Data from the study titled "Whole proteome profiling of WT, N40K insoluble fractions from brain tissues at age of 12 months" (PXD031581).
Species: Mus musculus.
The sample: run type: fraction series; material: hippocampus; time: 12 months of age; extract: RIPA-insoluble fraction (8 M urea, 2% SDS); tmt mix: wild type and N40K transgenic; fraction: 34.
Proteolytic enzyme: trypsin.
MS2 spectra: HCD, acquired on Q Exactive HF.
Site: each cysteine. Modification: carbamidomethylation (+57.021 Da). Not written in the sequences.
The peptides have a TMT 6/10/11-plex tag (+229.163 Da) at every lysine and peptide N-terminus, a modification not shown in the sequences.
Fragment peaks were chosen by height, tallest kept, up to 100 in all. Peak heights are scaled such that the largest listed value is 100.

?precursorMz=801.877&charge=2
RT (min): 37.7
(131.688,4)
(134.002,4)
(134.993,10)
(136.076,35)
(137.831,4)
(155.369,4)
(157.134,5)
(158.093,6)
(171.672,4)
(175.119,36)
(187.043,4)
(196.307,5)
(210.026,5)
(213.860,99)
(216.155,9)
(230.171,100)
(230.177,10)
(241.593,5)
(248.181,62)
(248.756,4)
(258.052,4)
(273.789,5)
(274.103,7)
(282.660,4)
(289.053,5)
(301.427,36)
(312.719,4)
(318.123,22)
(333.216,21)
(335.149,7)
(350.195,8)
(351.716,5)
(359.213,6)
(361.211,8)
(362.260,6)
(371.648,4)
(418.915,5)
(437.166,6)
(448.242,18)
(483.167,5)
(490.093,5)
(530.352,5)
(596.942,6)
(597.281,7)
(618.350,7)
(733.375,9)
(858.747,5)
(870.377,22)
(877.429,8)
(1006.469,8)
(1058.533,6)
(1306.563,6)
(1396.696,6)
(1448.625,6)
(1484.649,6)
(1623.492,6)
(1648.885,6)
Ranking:
1. MSVADSGEYVCR: very high
PTMs: only the fixed ones
Formula: C63[13C]4H108N17[15N]O23S2
Matched intensity: 45%
Backbone bonds with an ion: 8 of 11
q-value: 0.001
From protein: Basement membrane-specific heparan sulfate proteoglycan core protein (Hspg2, Q05793)
Location: 2011-2022
Species: Mus musculus
Precursor neutral mass: 1601.739 Da
Explained peaks: 230.17: cleaved tag; 175.12: y1; 136.08: imm. Y; 318.12: y2-NH3; 870.38: y7; 333.22: a1; 448.24: b2; 733.38: b5; 877.43: b7; 361.21: b1; 1006.47: b8; 618.35: b4; 335.15: y2; 597.28: y4; 274.10: internal ADS; 437.17: internal SGEY; 158.09: y1-NH3